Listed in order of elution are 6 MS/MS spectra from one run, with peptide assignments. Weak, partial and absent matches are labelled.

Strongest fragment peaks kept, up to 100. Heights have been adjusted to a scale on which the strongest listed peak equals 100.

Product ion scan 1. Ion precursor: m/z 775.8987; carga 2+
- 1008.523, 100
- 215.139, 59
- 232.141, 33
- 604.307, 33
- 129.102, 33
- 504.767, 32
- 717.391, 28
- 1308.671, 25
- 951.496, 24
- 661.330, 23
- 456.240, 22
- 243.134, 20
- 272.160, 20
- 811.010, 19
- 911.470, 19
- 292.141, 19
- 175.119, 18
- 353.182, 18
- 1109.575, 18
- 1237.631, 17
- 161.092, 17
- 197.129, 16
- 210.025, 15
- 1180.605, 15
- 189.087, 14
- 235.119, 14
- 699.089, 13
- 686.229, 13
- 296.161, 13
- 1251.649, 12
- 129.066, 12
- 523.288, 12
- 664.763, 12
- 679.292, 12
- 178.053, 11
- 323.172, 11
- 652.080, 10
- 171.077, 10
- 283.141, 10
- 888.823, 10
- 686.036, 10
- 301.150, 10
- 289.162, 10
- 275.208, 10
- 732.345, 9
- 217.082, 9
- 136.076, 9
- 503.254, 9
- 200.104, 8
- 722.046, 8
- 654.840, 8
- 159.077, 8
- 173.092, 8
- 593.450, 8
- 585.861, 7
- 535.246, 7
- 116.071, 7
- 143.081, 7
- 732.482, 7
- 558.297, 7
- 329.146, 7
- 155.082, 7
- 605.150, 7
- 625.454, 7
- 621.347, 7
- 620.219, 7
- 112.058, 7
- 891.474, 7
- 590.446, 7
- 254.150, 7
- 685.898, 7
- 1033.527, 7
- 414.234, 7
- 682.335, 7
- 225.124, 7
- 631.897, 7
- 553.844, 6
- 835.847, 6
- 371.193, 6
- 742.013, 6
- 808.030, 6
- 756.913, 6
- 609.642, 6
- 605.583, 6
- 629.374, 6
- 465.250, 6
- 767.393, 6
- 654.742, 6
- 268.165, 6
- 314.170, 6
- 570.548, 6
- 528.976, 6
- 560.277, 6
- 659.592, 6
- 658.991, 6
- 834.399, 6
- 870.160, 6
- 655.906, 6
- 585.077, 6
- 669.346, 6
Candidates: {"EIAGATPH(cam)ITAAEGR": "90%"}
Matched intensity: 48%
Neutral mass: 1549.783 Da
Order taken from the database: E1-I2, A11-E13
Assigned peaks: {"int(AG)": 129.066, "int(AA)": 143.081, "int(AT-H2O)": 155.082, "int(AT)": 173.092, "y1": 175.119, "int(AGA)": 200.104, "a2": 215.139, "b2-H2O": 225.124, "y2": 232.141, "b2": 243.134, "int(PH(cam))": 292.141, "b3-H2O": 296.161, "int(AGAT)": 301.150, "b3": 314.170, "int(AAEG)": 329.146, "b4-H2O": 353.182, "b4": 371.193, "y8(2+)": 456.240, "b9-H2O(2+)": 465.250, "y5": 503.254, "y9(2+)": 504.767, "y6": 604.307, "y13(2+)": 654.840, "y7": 717.391, "parent-NH3(2+)": 767.393, "y8": 911.470, "y9": 1008.523, "y10": 1109.575, "y11": 1180.605, "y12": 1237.631, "y13": 1308.671}

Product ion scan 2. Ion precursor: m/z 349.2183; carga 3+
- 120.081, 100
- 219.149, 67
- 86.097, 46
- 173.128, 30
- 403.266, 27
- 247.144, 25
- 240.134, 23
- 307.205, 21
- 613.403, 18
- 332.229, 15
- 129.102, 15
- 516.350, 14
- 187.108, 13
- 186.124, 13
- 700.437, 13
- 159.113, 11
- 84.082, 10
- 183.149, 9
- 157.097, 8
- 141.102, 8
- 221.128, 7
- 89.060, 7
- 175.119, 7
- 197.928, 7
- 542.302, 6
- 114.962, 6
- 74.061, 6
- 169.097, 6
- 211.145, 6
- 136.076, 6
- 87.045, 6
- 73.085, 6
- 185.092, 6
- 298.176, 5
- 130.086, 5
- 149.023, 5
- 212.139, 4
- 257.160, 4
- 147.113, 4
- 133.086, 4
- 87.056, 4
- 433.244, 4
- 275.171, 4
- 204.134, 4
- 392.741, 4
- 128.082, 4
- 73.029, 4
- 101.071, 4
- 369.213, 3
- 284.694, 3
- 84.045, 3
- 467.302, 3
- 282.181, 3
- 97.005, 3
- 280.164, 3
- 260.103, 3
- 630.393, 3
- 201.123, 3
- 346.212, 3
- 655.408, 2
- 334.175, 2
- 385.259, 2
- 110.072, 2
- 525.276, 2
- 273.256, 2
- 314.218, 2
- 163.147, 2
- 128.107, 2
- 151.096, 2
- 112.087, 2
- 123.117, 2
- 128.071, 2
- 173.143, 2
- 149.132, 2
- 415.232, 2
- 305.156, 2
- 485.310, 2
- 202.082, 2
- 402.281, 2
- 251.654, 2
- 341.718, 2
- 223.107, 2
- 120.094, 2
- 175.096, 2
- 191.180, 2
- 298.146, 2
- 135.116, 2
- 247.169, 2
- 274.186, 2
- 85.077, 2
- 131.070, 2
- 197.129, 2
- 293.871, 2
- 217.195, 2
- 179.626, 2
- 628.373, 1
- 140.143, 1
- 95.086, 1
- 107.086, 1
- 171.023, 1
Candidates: {"VFVSPLAK(cam)K": "85%"}
Matched intensity: 65%
Neutral mass: 1044.633 Da
Order taken from the database: V1-F2
Assigned peaks: {"y1(2+)": 74.061, "imm(K-NH3)": 84.082, "imm(L/I)": 86.097, "imm(F)": 120.081, "y1-H2O": 129.102, "y1-NH3": 130.086, "y1": 147.113, "int(SP-CO)": 157.097, "int(VS-CO)": 159.113, "int(VS-H2O)": 169.097, "int(PL-CO)": 183.149, "int(SP)": 185.092, "int(VS)": 187.108, "int(PL)": 211.145, "a2": 219.149, "b2": 247.144, "int(AK(cam))": 257.160, "int(SPL-H2O)": 280.164, "int(PLA)": 282.181, "int(SPL)": 298.176, "y5(2+)": 307.205, "y2-H2O": 314.218, "y2": 332.229, "int(FVS)": 334.175, "y6-H2O(2+)": 341.718, "b3": 346.212, "int(SPLA)": 369.213, "y3-H2O": 385.259, "y3": 403.266, "b4-H2O": 415.232, "b4": 433.244, "y4": 516.350, "y5": 613.403, "y6": 700.437}

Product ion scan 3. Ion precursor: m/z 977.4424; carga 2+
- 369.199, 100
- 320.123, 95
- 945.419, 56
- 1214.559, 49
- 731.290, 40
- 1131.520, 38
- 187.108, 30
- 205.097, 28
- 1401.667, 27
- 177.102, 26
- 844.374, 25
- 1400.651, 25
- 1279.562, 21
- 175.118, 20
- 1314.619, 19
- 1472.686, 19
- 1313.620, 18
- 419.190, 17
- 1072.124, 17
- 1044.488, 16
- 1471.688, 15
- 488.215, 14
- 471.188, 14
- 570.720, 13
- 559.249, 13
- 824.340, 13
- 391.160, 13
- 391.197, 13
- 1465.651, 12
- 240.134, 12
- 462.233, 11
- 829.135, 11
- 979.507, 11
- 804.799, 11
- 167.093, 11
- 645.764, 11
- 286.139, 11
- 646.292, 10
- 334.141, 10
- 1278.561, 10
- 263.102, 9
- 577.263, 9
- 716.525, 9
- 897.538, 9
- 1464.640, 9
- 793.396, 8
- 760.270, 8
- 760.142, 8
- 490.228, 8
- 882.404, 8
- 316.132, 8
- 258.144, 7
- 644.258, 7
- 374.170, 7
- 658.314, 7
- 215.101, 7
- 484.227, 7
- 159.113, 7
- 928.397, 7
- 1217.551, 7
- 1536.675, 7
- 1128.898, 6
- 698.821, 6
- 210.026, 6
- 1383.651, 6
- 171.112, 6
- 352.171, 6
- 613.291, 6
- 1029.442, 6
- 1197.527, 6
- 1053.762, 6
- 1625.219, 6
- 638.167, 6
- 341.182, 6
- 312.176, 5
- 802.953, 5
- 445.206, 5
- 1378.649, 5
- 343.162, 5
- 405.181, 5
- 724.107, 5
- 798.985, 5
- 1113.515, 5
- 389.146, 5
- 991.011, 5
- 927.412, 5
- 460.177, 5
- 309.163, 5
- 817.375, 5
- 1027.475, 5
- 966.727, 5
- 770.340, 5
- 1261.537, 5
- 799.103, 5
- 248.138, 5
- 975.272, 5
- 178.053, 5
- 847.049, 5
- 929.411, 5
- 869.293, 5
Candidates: {"GFDVASVM(ox)SVTLSC(cam)DH(cam)R": "75%"}
Neutral mass: 1952.870 Da
Assigned peaks: {"int(SV-CO)": 159.113, "int(VA)": 171.112, "y1": 175.118, "a2": 177.102, "int(SV)": 187.108, "b2": 205.097, "int(DV)": 215.101, "int(VAS-H2O)": 240.134, "int(VAS)": 258.144, "int(FD)": 263.102, "int(DVA)": 286.139, "int(SVM(ox)-H2O)": 316.132, "b3": 320.123, "int(SVM(ox))": 334.141, "y2-NH3": 352.171, "y2": 369.199, "a4": 391.197, "int(ASVM(ox))": 405.181, "b4": 419.190, "a5": 462.233, "y3": 484.227, "b5": 490.228, "b6-H2O": 559.249, "b6": 577.263, "y4": 644.258, "b7-H2O": 658.314, "y5": 731.290, "y6": 844.374, "y7-H2O": 927.412, "y7-NH3": 928.397, "y7": 945.419, "y8": 1044.488, "y9-H2O": 1113.515, "y9": 1131.520, "y10-CH4SO": 1214.559, "y10-NH3": 1261.537, "y10": 1278.561, "y11-CH4SO": 1313.620, "y11-CH4SO M+1": 1314.619, "y12-CH4SO": 1400.651, "y12-CH4SO M+1": 1401.667, "y12": 1464.640, "y12 M+1": 1465.651, "y13-CH4SO": 1471.688, "y13-CH4SO M+1": 1472.686}

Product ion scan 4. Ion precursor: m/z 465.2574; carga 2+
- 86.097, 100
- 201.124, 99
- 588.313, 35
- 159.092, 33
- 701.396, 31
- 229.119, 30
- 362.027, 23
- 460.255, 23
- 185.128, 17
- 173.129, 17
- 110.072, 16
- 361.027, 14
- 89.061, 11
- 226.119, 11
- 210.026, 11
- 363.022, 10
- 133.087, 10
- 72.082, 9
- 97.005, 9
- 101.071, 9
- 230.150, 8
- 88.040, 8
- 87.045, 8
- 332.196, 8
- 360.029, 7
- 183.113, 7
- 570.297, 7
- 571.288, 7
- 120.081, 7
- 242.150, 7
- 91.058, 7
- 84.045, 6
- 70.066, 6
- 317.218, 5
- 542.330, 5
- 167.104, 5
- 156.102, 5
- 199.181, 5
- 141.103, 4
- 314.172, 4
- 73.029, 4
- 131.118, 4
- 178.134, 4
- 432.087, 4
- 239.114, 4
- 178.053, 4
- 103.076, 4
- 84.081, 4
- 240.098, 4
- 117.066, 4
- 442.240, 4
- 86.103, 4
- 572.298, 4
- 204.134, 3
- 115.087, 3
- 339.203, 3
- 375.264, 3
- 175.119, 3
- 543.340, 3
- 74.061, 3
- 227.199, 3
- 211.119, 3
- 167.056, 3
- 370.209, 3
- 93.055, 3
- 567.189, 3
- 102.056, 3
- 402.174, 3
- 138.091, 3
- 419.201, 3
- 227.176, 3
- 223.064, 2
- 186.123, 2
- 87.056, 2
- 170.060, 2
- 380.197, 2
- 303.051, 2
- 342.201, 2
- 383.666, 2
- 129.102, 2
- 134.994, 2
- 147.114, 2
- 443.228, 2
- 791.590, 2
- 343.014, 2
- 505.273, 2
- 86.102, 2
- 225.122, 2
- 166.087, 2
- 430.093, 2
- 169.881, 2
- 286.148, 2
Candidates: {"DLLQQFR(+10)": "99%"}
Matched intensity: 51%
Neutral mass: 928.500 Da
Order taken from the database: D1-L2
Assigned peaks: {"imm(Q-NH3)": 84.045, "imm(L/I)": 86.097, "a1": 88.040, "imm(Q)": 101.071, "imm(F)": 120.081, "y1": 185.128, "int(LL-CO)": 199.181, "a2": 201.124, "int(LL)": 227.176, "b2": 229.119, "int(LQ)": 242.150, "y4-NH3(2+)": 286.148, "y2": 332.196, "b3": 342.201, "int(LQQ)": 370.209, "y3-NH3": 443.228, "y3": 460.255, "y4-NH3": 571.288, "y4": 588.313, "y5": 701.396}

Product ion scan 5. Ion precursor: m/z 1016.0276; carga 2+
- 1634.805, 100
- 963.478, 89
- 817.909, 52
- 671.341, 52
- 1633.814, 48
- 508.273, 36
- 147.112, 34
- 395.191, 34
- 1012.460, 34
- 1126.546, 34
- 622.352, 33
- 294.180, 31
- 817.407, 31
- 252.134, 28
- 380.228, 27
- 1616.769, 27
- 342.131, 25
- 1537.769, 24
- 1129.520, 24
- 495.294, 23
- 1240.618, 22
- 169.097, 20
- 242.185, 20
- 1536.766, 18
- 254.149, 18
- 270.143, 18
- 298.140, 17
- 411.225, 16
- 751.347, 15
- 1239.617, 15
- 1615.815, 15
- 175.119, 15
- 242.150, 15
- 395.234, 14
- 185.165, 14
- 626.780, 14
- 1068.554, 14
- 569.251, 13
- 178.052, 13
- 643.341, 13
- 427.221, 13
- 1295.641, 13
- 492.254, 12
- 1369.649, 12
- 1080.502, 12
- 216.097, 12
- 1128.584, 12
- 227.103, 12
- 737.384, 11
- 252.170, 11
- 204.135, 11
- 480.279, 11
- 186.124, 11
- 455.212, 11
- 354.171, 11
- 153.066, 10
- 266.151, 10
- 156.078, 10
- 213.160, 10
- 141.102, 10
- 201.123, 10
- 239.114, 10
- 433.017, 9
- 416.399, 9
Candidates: {"(fo)-QLKPPAELYPEDINTFK": "85%"}
Matched intensity: 61%
Neutral mass: 2030.041 Da
Order taken from the database: Q1-L2, P5-E7, P10-E11, I13-N14
Assigned peaks: {"y1": 147.112, "a2": 242.150, "b2-H2O": 252.134, "int(PPA)": 266.151, "b2": 270.143, "y2": 294.180, "int(PAE)": 298.140, "int(PED)": 342.131, "b3-H2O": 380.228, "int(PPAE)": 395.191, "y3": 395.234, "int(PAEL)": 411.225, "int(PEDI)": 455.212, "y4-NH3": 492.254, "b4": 495.294, "int(PPAEL)": 508.273, "y5": 622.352, "int(PPAELY)": 671.341, "y6": 737.384, "y14(2+)": 817.407, "y14(2+) M+1": 817.909, "y8": 963.478, "b9": 1068.554, "y9": 1126.546, "y10": 1239.617, "y10 M+1": 1240.618, "y13": 1536.766, "y13 M+1": 1537.769, "y14-H2O": 1615.815, "y14-NH3": 1616.769, "y14": 1633.814}

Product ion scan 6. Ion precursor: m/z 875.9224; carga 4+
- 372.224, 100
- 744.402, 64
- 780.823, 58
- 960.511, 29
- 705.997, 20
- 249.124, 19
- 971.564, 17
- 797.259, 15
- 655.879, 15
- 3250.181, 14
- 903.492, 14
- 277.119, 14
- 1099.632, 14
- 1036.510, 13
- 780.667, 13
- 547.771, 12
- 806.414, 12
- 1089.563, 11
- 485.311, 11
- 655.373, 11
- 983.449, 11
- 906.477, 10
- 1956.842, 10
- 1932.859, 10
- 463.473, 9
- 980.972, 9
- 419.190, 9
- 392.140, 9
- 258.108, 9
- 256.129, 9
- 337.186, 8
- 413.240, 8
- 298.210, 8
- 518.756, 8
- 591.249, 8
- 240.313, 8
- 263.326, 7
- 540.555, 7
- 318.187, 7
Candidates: {"ALLDFEDKN(deam)GDKVM(ox)AGDEWLFEGPGTYIPQK": "80%", "ALLDFEDKNGDKVM(ox)AGDEWLFEGPGTYIPQK picked at isotope +1": "10%"}
Either deamidation, or the instrument picked a heavier isotope.
Neutral mass: 3499.660 Da
Assigned peaks, assuming the first: {"int(PGT)": 256.129, "b3": 298.210, "y3": 372.224, "b4": 413.240, "int(PGTY)": 419.190, "y4": 485.311, "y8": 903.492, "y9": 960.511, "b18(2+)": 983.449, "y10": 1089.563}

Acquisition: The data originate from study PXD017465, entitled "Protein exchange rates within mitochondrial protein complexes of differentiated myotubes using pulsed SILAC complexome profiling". Organism of origin: Mus musculus. Differentiated mouse C2C12 myotubes were pulse-labelled with heavy SILAC amino acids for 6 or 7 hours. Mitochondrial complexes were separated by blue native PAGE and the gel was cut into 48 slices, to measure protein exchange rates within mitochondrial complexes. Mitochondria isolated, digitonin-solubilised, blue native PAGE, 48 gel slices, in-gel trypsin digestion, LC-MS/MS on Q Exactive, MaxQuant iBAQ. Conditions of this sample: strain: C2C12; material: differentiated myotubes, mitochondrial fraction; treatment: pulsed SILAC heavy arginine and lysine; time: 6 hours labelling. Proteins were cut into peptides with trypsin. Peptides were fragmented with HCD and the spectra were recorded on Q Exactive.